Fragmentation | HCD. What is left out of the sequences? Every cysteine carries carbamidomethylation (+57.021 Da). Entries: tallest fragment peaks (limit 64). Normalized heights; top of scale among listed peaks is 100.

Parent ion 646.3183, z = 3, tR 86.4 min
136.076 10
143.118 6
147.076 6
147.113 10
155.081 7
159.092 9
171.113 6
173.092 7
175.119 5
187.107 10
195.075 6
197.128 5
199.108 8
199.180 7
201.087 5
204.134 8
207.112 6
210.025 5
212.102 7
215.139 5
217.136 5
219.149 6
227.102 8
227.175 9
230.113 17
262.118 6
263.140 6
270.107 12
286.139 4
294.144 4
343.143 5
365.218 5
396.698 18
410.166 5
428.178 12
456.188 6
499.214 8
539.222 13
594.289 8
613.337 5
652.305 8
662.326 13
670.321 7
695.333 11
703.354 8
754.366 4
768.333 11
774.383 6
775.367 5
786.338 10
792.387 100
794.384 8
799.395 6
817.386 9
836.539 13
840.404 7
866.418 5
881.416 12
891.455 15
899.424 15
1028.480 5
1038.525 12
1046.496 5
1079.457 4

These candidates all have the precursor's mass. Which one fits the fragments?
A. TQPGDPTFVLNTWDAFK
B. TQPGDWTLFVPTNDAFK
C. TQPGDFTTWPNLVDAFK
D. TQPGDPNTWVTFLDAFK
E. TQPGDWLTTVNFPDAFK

Select B (TQPGDWTLFVPTNDAFK). b and y ion matches: 5 for A, 13 for B, 4 for C, 4 for D and 6 for E.

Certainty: firm
Peak identities:
ion	m/z
y7	792.387
y7++	396.698
b2	230.113
b8	899.424
y8	891.455
b8-H2O	881.416
int PTND	428.178
int PGD	270.107
y9	1038.525
b7-H2O	768.333
y6	695.333
y1	147.113
b7	786.338
Imm-W	159.092
b5	499.214
int PT	199.108
y5	594.289
b2-H2O	212.102
int PG	155.081
int PGDWTL	670.321
y7-H2O	774.383
int PT-CO	171.113
int PGDW	456.188
b9	1046.496
y3	365.218
int TL	215.139
int VP	197.128
y7-NH3	775.367
b9-H2O	1028.480